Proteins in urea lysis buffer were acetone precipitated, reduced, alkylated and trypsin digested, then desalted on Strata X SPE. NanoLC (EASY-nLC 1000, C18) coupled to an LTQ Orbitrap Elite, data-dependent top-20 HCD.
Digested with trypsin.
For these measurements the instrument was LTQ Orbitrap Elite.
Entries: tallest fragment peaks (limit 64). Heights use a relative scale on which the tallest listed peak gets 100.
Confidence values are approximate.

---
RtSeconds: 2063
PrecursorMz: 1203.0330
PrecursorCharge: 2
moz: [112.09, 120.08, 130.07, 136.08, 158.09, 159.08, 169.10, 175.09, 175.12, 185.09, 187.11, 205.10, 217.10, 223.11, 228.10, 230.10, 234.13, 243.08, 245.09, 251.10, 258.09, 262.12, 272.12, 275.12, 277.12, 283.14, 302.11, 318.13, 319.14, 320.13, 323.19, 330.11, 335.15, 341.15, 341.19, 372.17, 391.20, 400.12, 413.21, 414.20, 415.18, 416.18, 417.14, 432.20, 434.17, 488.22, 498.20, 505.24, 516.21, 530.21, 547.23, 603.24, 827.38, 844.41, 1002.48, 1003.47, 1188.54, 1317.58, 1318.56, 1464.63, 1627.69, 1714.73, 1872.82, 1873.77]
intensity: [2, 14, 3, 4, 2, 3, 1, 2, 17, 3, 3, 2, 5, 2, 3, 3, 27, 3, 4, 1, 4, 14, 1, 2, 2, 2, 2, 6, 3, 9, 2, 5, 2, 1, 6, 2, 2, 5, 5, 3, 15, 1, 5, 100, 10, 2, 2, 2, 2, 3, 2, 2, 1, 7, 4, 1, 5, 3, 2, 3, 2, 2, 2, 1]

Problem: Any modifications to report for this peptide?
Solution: Yes. Modification(s): carbamidomethylation on C21.

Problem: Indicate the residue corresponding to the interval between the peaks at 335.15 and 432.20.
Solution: The distance between the peaks is 97.05, which fits the residue mass of proline (P), 97.05.

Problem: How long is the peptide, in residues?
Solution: 22 residues long.

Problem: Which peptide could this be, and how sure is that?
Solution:
  NFGDVSASYFEGEGTPSLDPC[+57.0215]R (firm, 99%)

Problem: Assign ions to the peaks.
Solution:
112.09: immonium R-NH3
120.08: immonium F
136.08: immonium Y
158.09: y1-NH3
159.08: internal SA
169.10: internal VS-H2O
175.12: y1
185.09: internal PS
187.11: internal VS
205.10: internal FG
223.11: internal SY-CO
230.10: internal PC[+57.0215]-CO
234.13: a2
245.09: b2-NH3
251.10: internal SY
258.09: internal PC[+57.0215]
262.12: b2
272.12: internal GDV
277.12: internal FE
302.11: b3-NH3
318.13: y2-NH3
319.14: b3
320.13: internal FGD
335.15: y2
413.21: internal PSLD
414.20: y3-H2O
415.18: y3-NH3
417.14: b4-NH3
432.20: y3
434.17: b4
516.21: b5-NH3
530.21: y4-NH3
547.23: y4
603.24: b6-NH3
827.38: y7-NH3
844.41: y7
1002.48: y9
1188.54: y11
1317.58: y12
1464.63: y13
1627.69: y14
1714.73: y15
1872.82: y17